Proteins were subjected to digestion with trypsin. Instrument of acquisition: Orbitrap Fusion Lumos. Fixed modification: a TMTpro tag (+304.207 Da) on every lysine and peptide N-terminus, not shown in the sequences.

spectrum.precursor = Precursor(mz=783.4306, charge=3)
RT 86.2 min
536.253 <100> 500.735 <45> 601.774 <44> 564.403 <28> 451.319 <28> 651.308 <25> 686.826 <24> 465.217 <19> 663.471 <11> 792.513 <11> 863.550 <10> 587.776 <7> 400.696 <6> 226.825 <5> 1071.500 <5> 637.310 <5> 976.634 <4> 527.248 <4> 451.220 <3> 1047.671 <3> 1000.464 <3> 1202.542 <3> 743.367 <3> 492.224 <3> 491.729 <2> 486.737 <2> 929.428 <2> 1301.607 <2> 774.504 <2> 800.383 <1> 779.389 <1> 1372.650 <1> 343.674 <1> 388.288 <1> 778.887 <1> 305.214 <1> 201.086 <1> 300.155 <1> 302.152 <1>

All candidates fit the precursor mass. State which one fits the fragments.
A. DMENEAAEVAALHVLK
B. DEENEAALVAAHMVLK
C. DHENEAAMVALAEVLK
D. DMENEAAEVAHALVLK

The peptide is DHENEAAMVALAEVLK (C).

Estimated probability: 99%
Assigned peaks: y1 at 451.319, y2 at 564.403, y3 at 663.471, y4 at 792.513, y5 at 863.550, y6 at 976.634, y7 at 1047.671, b3++ at 343.674, b4 at 800.383, b4++ at 400.696, b5 at 929.428, b5++ at 465.217, b6 at 1000.464, b6++ at 500.735, b7 at 1071.500, b7++ at 536.253, b8 at 1202.542, b8++ at 601.774, b9 at 1301.607, b9++ at 651.308, b10 at 1372.650, b10++ at 686.826, b11++ at 743.367, b12++ at 778.887, y4-H2O at 774.504, b6-H2O++ at 491.729, b6-NH3++ at 492.224, b7-H2O++ at 527.248, int(EA) at 201.086, int(AEV) at 300.155, int(AMV) at 302.152, intact tag at 305.214, b12++ M+1 at 779.389